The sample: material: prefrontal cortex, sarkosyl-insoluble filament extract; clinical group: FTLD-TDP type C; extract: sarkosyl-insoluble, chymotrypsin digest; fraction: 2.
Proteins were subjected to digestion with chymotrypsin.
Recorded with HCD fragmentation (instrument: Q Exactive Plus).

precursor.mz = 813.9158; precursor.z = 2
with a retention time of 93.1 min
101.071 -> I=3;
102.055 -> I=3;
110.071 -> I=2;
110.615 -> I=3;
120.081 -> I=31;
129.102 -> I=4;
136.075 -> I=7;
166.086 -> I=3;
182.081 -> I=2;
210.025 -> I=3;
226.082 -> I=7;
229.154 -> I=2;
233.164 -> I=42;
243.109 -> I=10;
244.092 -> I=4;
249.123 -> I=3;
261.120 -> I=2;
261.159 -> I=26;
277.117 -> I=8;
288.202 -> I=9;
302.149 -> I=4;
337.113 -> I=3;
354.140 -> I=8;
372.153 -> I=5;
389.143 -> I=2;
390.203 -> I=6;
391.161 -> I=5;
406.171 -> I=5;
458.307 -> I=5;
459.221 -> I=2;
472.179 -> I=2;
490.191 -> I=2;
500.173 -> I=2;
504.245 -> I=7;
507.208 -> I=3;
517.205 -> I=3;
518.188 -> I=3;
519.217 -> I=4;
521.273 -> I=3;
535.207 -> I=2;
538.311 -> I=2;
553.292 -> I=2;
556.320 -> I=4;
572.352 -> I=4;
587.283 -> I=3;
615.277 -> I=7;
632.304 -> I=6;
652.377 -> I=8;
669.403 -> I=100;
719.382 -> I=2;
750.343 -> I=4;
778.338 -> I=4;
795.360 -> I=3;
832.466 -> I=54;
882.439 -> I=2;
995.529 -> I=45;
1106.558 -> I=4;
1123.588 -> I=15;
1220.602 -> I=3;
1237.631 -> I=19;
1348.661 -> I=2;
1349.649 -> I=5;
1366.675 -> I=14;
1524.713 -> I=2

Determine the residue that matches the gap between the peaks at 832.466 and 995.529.
Difference 163.063, in line with tyrosine (Y) (residue mass 163.063).

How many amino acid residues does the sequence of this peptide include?
It contains 13 residues.

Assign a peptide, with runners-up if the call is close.
LFENQYYPNGIRL (99%)

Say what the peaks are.
mz,ion
101.071,immonium Q
102.055,immonium E
120.081,immonium F
136.075,immonium Y
226.082,internal EN-H2O
233.164,a2
243.109,internal NQ
244.092,internal EN
249.123,internal FE-CO
261.159,b2
277.117,internal FE
288.202,y2
354.140,internal ENQ-H2O
372.153,internal ENQ
390.203,b3
391.161,internal FEN
406.171,internal NQY
458.307,y4
504.245,b4
519.217,internal FENQ
538.311,internal PNGIR
572.352,y5
615.277,b5-NH3
632.304,b5
652.377,y6-NH3
669.403,y6
778.338,b6-NH3
795.360,b6
832.466,y7
995.529,y8
1106.558,y9-NH3
1123.588,y9
1220.602,y10-NH3
1237.631,y10
1348.661,y11-H2O
1349.649,y11-NH3
1366.675,y11